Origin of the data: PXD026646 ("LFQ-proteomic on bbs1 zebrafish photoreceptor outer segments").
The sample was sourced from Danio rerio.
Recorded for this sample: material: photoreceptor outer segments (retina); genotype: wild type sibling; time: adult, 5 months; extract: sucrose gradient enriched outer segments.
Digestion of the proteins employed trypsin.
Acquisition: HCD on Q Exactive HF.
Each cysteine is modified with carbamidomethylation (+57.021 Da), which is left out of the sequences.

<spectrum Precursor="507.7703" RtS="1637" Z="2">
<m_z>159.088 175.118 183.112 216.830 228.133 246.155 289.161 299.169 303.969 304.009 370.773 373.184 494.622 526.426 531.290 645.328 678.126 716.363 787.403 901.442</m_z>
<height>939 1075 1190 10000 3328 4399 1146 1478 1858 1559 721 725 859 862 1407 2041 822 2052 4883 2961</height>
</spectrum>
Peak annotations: y7 787.403 | b2 228.133 | y8 901.442 | y6 716.363 | y5 645.328 | b3 299.169 | y4 531.290 | y2 289.161 | y1 175.118
Interpretation: INAANIENR
Confidence: 99%
PTMs: none | Calculated monoisotopic mass: 1013.5254 Da | Precursor error: +0.6 ppm | Species: Danio rerio | Order not fixed by the main ion series: I6-E7